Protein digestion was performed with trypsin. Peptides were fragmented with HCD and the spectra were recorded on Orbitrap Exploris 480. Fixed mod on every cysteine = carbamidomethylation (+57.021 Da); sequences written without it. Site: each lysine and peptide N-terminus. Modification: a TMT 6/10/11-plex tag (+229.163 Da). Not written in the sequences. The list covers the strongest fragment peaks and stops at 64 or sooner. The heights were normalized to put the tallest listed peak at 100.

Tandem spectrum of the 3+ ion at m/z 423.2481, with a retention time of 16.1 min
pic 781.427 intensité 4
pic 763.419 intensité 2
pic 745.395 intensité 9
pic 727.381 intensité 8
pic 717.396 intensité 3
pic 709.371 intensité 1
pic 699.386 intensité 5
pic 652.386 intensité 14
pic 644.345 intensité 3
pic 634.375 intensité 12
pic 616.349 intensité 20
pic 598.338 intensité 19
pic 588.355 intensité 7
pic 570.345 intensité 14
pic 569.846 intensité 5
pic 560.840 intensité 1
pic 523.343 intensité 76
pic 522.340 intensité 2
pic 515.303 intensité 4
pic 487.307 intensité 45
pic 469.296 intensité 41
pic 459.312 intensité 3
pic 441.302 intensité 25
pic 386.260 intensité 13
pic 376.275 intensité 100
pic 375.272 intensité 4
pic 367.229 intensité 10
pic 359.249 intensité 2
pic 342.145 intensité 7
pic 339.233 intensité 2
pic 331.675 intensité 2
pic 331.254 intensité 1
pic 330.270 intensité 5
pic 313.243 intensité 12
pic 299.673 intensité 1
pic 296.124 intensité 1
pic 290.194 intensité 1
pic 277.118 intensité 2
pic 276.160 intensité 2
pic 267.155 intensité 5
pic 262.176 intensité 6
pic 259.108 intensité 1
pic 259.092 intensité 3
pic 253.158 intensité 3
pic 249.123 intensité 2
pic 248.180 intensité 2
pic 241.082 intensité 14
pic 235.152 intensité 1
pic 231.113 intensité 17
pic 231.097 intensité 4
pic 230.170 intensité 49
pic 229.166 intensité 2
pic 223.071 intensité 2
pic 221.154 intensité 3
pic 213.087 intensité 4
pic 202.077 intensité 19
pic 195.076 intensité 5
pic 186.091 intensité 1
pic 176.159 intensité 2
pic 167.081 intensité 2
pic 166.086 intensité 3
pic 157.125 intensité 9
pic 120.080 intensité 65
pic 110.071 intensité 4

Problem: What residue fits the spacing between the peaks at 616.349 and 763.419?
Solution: The separation is 147.070, consistent with phenylalanine (F) at residue mass 147.068.

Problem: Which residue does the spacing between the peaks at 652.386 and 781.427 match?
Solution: The difference is 129.041, which corresponds to glutamate (E), residue mass 129.043.

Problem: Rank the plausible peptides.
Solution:
1. GISEFEK (probable)

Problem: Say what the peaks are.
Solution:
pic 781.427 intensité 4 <y(4)>
pic 763.419 intensité 2 <b(5)>
pic 745.395 intensité 9 <unassigned>
pic 727.381 intensité 8 <unassigned>
pic 717.396 intensité 3 <unassigned>
pic 709.371 intensité 1 <unassigned>
pic 699.386 intensité 5 <unassigned>
pic 652.386 intensité 14 <y(3)>
pic 644.345 intensité 3 <unassigned>
pic 634.375 intensité 12 <y(3)-H2O>
pic 616.349 intensité 20 <b(4)>
pic 598.338 intensité 19 <b(4)-H2O>
pic 588.355 intensité 7 <a(4)>
pic 570.345 intensité 14 <unassigned>
pic 569.846 intensité 5 <unassigned>
pic 560.840 intensité 1 <unassigned>
pic 523.343 intensité 76 <unassigned>
pic 522.340 intensité 2 <unassigned>
pic 515.303 intensité 4 <unassigned>
pic 487.307 intensité 45 <b(3)>
pic 469.296 intensité 41 <b(3)-H2O>
pic 459.312 intensité 3 <a(3)>
pic 441.302 intensité 25 <unassigned>
pic 386.260 intensité 13 <unassigned>
pic 376.275 intensité 100 <y(1)>
pic 375.272 intensité 4 <unassigned>
pic 367.229 intensité 10 <unassigned>
pic 359.249 intensité 2 <y(1)-NH3>
pic 342.145 intensité 7 <unassigned>
pic 339.233 intensité 2 <unassigned>
pic 331.675 intensité 2 <unassigned>
pic 331.254 intensité 1 <unassigned>
pic 330.270 intensité 5 <unassigned>
pic 313.243 intensité 12 <unassigned>
pic 299.673 intensité 1 <unassigned>
pic 296.124 intensité 1 <unassigned>
pic 290.194 intensité 1 <unassigned>
pic 277.118 intensité 2 <internal EF>
pic 276.160 intensité 2 <unassigned>
pic 267.155 intensité 5 <unassigned>
pic 262.176 intensité 6 <unassigned>
pic 259.108 intensité 1 <internal EF-H2O>
pic 259.092 intensité 3 <unassigned>
pic 253.158 intensité 3 <unassigned>
pic 249.123 intensité 2 <internal EF-CO>
pic 248.180 intensité 2 <unassigned>
pic 241.082 intensité 14 <unassigned>
pic 235.152 intensité 1 <unassigned>
pic 231.113 intensité 17 <unassigned>
pic 231.097 intensité 4 <unassigned>
pic 230.170 intensité 49 <intact tag>
pic 229.166 intensité 2 <unassigned>
pic 223.071 intensité 2 <unassigned>
pic 221.154 intensité 3 <unassigned>
pic 213.087 intensité 4 <unassigned>
pic 202.077 intensité 19 <unassigned>
pic 195.076 intensité 5 <unassigned>
pic 186.091 intensité 1 <unassigned>
pic 176.159 intensité 2 <unassigned>
pic 167.081 intensité 2 <unassigned>
pic 166.086 intensité 3 <unassigned>
pic 157.125 intensité 9 <unassigned>
pic 120.080 intensité 65 <imm. F>
pic 110.071 intensité 4 <unassigned>

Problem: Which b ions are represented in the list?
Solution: b3, b4 and b5.